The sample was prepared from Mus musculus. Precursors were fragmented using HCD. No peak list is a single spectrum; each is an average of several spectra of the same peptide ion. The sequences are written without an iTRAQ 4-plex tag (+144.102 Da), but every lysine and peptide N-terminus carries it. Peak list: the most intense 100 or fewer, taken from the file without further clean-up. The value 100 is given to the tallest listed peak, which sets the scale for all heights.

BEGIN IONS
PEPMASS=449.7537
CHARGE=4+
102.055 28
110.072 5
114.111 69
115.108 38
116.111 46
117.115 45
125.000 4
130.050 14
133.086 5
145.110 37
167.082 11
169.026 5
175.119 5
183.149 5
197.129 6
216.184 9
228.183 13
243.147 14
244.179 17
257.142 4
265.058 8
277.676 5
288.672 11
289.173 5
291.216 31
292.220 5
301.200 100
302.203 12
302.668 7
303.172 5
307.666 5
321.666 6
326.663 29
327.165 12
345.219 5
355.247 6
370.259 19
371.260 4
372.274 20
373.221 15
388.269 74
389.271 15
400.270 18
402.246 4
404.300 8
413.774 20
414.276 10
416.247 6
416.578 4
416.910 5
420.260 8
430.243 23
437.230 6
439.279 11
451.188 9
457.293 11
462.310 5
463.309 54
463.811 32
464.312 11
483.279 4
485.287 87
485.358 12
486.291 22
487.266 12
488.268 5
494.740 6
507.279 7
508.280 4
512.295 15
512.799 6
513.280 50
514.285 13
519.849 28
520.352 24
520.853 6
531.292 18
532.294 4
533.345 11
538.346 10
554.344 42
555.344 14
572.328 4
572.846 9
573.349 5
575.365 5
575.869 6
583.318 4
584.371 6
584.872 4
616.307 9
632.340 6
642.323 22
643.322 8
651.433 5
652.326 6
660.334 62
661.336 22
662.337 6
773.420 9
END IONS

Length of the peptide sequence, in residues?
Length: 12 residues.

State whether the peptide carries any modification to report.
Yes, specifically phosphorylation on S10.

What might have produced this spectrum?
  VEGTEIVKPS[Phospho]PK 99%

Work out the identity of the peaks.
y2 (388.269) | reporter ion (114.111) | b5 (660.334) | y6-H3PO4^2 (463.309) | b4-H2O (513.280) | reporter ion (116.111) | reporter ion (117.115) | y4-H3PO4 (554.344) | reporter ion (115.108) | cleaved tag (145.110) | y6-H3PO4^2 M+1 (463.811) | y1 (291.216) | y4^2 (326.663) | y7-H3PO4^2 (519.849) | imm E (102.055) | y7-H3PO4^2 M+1 (520.352) | b3 (430.243) | b5-H2O (642.323) | b5 M+1 (661.336) | y5-H3PO4^2 (413.774) | internal VK (372.274) | y2-H2O (370.259) | b4 (531.292) | b1 (244.179) | b2 (373.221) | y6^2 (512.295) | y2 M+1 (389.271) | y4-H3PO4 M+1 (555.344) | b4-H2O M+1 (514.285) | y4^2 M+1 (327.165) | internal IVK (485.358) | y6-H3PO4^2 M+2 (464.312) | y3-H3PO4 (457.293) | y5-H3PO4^2 M+1 (414.276) | b6 (773.420) | b8^2 (572.846) | a1 (216.184) | internal PS[Phospho] (265.058) | b5-H2O M+1 (643.322) | y4 (652.326) | b5 M+2 (662.337) | a5 (632.340) | y6^2 M+1 (512.799) | y7-H3PO4^2 M+2 (520.853) | y8-H3PO4^2 (584.371) | y1 M+1 (292.220) | y4-H3PO4^2 (277.676) | b8^2 M+1 (573.349) | y2-H2O M+1 (371.260) | b4 M+1 (532.294) | y8-H3PO4^2 M+1 (584.872) | a3 (402.246)

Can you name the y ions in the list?
y1, y2, y4 and y6.

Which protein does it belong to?
E3 ubiquitin-protein ligase RBBP6 (Rbbp6, P97868), residues 1170 to 1181.

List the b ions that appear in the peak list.
b1, b2, b3, b4, b5, b6 and b8.

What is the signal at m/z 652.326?
What appears at m/z 652.326 is y4, namely the last 4 residues (PSPK), charge 1+.